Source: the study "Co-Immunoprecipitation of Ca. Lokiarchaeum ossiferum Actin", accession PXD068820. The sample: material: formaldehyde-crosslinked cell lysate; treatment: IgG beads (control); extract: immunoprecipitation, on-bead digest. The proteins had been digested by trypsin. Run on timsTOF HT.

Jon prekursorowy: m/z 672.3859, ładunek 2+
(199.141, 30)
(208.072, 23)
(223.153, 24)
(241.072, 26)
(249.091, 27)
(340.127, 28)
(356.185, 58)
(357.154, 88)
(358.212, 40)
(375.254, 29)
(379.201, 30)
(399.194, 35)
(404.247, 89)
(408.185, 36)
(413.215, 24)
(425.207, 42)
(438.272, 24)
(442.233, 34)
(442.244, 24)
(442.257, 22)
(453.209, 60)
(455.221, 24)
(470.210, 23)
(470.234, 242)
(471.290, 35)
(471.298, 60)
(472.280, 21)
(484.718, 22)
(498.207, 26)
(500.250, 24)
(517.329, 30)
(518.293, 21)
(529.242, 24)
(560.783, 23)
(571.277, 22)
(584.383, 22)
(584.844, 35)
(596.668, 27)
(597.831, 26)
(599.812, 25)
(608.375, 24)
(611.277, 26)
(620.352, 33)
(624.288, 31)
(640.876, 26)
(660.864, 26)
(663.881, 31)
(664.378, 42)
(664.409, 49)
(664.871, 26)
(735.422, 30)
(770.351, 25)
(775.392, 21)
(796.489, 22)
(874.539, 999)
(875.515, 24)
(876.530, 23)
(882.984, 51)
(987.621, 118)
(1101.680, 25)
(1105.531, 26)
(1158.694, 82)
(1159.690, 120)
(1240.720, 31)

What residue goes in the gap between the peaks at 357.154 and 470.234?
The difference is 113.080, which corresponds to leucine or isoleucine (L/I), residue mass 113.084.

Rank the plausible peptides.
NAGNIPIFLIGSK
ID confidence: 0.99

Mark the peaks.
b4-NH3 (340.127); b4 (357.154); PIF internal (358.212); y4 (404.247); NIPI internal (438.272); a5 (442.244); b5-NH3 (453.209); b5 (470.234); IPIF internal (471.298); y5 (517.329); PIFLI internal (584.383); parent-NH3^2+ (663.881); parent-NH3^2+ 13C (664.378); y6 (664.409); y8 (874.539); y9 (987.621); y10 (1101.680); y11 (1158.694)

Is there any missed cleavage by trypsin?
None were missed.

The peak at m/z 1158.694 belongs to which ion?
The m/z 1158.694 peak is y11, meaning the last 11 residues (GNIPIFLIGSK), charge 1+.